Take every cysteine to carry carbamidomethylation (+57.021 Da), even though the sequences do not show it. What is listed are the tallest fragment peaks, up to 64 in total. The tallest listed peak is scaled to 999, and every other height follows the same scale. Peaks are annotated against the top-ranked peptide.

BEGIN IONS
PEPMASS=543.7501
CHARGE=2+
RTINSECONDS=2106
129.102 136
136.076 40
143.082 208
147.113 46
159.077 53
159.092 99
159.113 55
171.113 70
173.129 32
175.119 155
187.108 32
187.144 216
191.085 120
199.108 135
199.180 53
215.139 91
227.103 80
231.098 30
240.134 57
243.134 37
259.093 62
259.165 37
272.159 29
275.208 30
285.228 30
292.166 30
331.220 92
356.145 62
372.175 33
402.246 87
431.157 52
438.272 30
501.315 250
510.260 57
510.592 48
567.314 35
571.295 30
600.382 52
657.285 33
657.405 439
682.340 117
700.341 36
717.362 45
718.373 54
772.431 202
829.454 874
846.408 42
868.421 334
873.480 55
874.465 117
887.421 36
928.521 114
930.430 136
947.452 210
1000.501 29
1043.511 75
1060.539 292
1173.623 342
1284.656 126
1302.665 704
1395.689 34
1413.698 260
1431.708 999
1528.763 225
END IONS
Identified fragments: {"y1": 147.113, "y2": 275.208, "y3": 438.272, "y4": 567.314, "y5": 682.340, "y6": 868.421, "y1-H2O": 129.102, "a2": 191.085, "immonium Y": 136.076, "immonium W": 159.092}
Top hit: SMWDEYKK
Est. probability: 90%
Monoisotopic mass: 1085.4852 Da | Mass error: +0.4 ppm | Backbone bonds with an ion: 6 of 7 | Source protein: ABC transporter ATP-binding protein (FUT82_14270, A0A0B7GV16) | Location: 577-584
Looks chimeric with: TPEEIITEEQERR, charge 3, m/z 543.94; its peaks: y1 175.119, b2 199.108, y2 331.220, y5 717.362, y6 846.408, y7 947.452, y8 1060.539, y9 1173.623, y10 1302.665, y11 1431.708, y12 1528.763

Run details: Enzyme: trypsin. The data come from Q Exactive.